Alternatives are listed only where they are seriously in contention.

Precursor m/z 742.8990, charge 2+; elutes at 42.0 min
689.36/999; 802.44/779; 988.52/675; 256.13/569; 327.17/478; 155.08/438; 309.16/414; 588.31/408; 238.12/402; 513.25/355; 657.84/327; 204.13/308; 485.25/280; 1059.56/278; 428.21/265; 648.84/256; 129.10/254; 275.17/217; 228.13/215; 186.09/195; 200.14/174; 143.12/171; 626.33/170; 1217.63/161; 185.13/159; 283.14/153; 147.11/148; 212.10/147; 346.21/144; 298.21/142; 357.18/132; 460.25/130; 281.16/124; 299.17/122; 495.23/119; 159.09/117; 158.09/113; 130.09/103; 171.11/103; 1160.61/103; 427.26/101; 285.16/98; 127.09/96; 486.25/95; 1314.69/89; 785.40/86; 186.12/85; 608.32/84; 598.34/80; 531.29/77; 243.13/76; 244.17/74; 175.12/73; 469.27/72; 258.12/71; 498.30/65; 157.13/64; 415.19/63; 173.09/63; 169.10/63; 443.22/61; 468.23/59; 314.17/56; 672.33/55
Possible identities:
  VAPGTAWITGANAAGK (99%)
Modified residues: none; Formula: C66H105N19O20; Monoisotopic mass: 1483.7783 Da; Bond coverage: 14 of 15; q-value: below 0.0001
Peak annotations: 127.09 int. PG-CO | 129.10 y1-H2O | 130.09 y1-NH3 | 143.12 a2 | 147.11 y1 | 155.08 int. PG | 158.09 int. AN-CO | 159.09 imm. W | 169.10 int. AP | 171.11 b2 | 173.09 int. TA | 186.09 int. AN | 186.12 y2-H2O | 204.13 y2 | 238.12 int. PGT-H2O | 256.13 int. PGT | 258.12 int. AW | 275.17 y3 | 327.17 int. APGT | 346.21 y4 | 443.22 y5-NH3 | 460.25 y5 | 513.25 int. PGTAW | 531.29 y6 | 588.31 y7 | 626.33 int. PGTAWI | 648.84 y14-H2O++ | 657.84 y14++ | 672.33 y8-NH3 | 689.36 y8 | 802.44 y9 | 988.52 y10 | 1059.56 y11 | 1160.61 y12 | 1217.63 y13 | 1314.69 y14

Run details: Biological source: Streptomyces peucetius subsp. caesius. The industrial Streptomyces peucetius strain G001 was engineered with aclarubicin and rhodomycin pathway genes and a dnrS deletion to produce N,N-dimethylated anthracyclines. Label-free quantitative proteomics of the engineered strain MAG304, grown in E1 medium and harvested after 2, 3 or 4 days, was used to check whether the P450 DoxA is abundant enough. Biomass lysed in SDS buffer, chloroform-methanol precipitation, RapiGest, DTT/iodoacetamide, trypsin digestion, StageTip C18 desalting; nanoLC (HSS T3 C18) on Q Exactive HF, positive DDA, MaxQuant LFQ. Protein cleavage by trypsin. The instrument was Q Exactive HF, and the fragmentation method was HCD.